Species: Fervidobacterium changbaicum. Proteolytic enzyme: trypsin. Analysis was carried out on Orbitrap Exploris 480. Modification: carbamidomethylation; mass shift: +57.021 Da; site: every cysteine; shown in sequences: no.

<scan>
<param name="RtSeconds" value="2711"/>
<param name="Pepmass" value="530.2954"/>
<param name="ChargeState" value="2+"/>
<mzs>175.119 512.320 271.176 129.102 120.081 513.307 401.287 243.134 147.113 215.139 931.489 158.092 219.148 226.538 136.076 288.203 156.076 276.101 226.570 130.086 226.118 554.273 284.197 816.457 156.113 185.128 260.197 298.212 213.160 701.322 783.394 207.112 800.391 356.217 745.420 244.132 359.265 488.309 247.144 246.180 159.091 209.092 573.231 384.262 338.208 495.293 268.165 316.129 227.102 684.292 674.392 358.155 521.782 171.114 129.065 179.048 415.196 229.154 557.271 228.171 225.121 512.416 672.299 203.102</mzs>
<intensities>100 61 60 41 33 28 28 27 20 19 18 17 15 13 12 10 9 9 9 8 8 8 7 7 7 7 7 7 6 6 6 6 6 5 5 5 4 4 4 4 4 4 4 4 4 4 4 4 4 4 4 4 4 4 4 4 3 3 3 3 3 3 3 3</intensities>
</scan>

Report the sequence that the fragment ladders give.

Precursor record: m/z 530.2954 | charge 2+ | neutral mass 1058.576 Da.

y series, reading in from the C-terminus, initial value water plus a proton (19.018):
y1 147.113: +128.095 = K
y2 260.197: +113.084 = L/I
y3 359.265: +99.068 = V
y4 488.309: +129.044 = E
y5 674.392: +186.083 = W
y6 745.420: +71.028 = A
y7 816.457: +71.037 = A
y8 931.489: +115.032 = D
Going from the last y ion to the whole peptide (MH+): 128.09 = K

b ions: N-terminus first, starting mass one proton (1.007):
b2 244.132: +243.125 = a gap that fits D + K, or R + S (order open)
b 701.322: +457.190 = an unresolved gap
b 800.391: +99.069 = V
Spacing between the final b ion and MH+ minus water: 241.18 = a gap that fits K + L/I (order open)

So the match is KDAAWEVLK, and its mass works out to 1058.576 Da. The masses do not tell L from I, so that choice is not read from the ladders.

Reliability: 99%
Annotated peaks: y1-H2O at 129.102; y1 at 147.113; y8 at 931.489; y1-NH3 at 130.086; b2-H2O at 226.118; b5-H2O at 554.273; y7 at 816.457; y2 at 260.197; b6 at 701.322; b7 at 800.391; y6 at 745.420; b2 at 244.132; y3 at 359.265; y4 at 488.309; immonium W at 159.091; b2-NH3 at 227.102; b6-NH3 at 684.292; y5 at 674.392; precursor-NH3^2 at 521.782